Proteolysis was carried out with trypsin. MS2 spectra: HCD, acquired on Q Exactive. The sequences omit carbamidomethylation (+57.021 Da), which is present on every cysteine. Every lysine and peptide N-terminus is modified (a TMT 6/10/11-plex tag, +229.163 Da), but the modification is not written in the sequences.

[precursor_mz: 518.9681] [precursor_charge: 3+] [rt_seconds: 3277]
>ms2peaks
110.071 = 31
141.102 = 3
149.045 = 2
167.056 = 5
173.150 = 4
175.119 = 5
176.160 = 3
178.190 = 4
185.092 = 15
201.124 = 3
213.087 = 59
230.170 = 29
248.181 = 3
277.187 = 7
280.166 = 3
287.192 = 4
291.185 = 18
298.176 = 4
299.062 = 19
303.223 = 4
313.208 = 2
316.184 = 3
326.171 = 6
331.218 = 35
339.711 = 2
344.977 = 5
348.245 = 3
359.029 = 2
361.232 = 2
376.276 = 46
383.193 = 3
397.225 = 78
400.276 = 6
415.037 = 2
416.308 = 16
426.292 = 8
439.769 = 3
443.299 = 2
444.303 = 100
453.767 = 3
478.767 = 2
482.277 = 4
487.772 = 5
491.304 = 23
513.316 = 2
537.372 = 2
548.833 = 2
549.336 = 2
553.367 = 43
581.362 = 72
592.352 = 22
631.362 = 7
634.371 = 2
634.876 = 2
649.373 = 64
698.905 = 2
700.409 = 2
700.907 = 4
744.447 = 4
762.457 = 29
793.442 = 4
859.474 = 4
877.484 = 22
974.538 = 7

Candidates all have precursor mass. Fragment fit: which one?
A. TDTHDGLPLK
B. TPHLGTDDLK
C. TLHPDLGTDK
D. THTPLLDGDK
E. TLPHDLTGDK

C fits best. In terms of matched b and y ions, the counts are 2 for A, 4 for B, 17 for C, 3 for D and 11 for E.

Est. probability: 99%
Fragment assignments:
  110.071 Imm-H
  185.092 PD-28 internal
  213.087 PD internal
  230.170 intact tag
  291.185 b3^2
  303.223 a1
  316.184 y4-18^2
  326.171 PDL internal
  331.218 b1
  339.711 b4^2
  376.276 y1
  383.193 PDLG internal
  397.225 b5^2
  416.308 a2
  426.292 b2-18
  444.303 b2
  453.767 b6^2
  478.767 y7-18^2
  482.277 b7^2
  487.772 y7^2
  491.304 y2
  553.367 a3
  581.362 b3
  592.352 y3
  631.362 y4-18
  649.373 y4
  744.447 y5-18
  762.457 y5
  793.442 b5
  859.474 y6-18
  877.484 y6
  974.538 y7